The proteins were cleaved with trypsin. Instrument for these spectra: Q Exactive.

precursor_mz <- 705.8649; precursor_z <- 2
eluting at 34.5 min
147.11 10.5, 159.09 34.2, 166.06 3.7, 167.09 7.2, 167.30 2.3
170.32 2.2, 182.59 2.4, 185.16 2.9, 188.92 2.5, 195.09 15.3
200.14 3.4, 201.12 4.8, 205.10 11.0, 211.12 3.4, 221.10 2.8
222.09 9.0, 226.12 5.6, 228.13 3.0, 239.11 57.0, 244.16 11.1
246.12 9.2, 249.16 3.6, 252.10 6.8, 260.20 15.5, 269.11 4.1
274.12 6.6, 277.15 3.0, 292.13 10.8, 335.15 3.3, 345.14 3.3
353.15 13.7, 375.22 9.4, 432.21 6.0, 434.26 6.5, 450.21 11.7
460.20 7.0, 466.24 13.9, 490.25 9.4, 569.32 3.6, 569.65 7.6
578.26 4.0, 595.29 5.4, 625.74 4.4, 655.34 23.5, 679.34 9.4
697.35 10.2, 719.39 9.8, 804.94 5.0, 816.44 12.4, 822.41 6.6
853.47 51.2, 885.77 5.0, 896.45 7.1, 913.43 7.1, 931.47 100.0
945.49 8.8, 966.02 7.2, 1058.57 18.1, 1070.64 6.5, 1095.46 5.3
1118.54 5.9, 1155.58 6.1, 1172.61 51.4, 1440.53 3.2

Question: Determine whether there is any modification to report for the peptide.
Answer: No, none.

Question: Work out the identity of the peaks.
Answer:
* 147.11 = y1
* 211.12 = a2
* 221.10 = b2-H2O
* 239.11 = b2
* 260.20 = y2
* 335.15 = b3-H2O
* 353.15 = b3
* 375.22 = y3
* 466.24 = b4
* 490.25 = y4
* 578.26 = b5-NH3
* 595.29 = b5
* 655.34 = y11++
* 697.35 = p-NH3++
* 816.44 = y7
* 822.41 = b7
* 945.49 = y8
* 1058.57 = y9
* 1155.58 = y10-NH3
* 1172.61 = y10

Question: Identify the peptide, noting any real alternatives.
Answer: THNLENLVDDLK
Posterior probability: 99%
Other candidates: none
Probable co-eluting peptide: FGSWPDGLDSTVK (2+, m/z 704.84): b2 205.10, b3 292.13, y4 434.26, y7 719.39, y9 931.47